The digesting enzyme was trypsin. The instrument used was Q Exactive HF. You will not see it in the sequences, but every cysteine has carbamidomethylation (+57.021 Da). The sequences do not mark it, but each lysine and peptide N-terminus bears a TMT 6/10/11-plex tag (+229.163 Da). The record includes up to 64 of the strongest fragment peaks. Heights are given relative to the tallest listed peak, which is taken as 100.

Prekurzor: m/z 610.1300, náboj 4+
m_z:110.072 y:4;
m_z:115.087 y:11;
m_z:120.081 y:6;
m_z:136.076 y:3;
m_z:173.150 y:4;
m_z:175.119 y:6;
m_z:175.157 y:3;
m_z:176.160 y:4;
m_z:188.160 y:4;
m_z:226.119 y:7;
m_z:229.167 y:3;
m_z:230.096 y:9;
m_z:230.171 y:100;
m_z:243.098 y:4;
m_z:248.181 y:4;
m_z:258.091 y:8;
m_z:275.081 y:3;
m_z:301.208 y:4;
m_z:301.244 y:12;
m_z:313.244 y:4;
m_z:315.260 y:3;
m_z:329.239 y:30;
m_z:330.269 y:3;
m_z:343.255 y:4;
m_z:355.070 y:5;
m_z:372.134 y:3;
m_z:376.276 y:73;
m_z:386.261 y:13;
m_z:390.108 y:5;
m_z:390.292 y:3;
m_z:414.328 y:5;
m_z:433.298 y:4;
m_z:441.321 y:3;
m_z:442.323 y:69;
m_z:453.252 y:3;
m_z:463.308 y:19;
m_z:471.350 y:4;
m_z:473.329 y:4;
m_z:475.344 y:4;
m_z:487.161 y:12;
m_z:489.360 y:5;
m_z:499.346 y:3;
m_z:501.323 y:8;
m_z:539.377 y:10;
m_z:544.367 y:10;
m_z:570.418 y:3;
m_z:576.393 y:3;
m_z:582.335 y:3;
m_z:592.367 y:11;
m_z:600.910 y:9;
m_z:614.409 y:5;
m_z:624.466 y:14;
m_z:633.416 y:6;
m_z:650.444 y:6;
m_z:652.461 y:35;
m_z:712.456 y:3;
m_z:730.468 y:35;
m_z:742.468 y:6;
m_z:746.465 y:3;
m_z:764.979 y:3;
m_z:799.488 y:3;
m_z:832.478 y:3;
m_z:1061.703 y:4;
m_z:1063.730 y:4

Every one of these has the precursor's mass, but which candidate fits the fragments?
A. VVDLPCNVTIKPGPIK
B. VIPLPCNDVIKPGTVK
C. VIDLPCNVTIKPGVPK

B, VIPLPCNDVIKPGTVK.

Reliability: 99%
Peak assignments:
y1	376.276
y2	475.344
y3	576.393
y4	633.416
y5	730.468
y6^2+	544.367
y7^2+	600.910
y8^2+	650.444
y10^2+	764.979
b1	329.239
b2	442.323
b3	539.377
b4	652.461
y5-H2O	712.456
a1	301.244
a2	414.328
a4	624.466
int. PC-CO	230.096
int. PC	258.091
int. CN	275.081
int. PCN	372.134
int. CND	390.108
int. IK	471.350
int. PCND	487.161
int. VIK	570.418
tag ion	230.171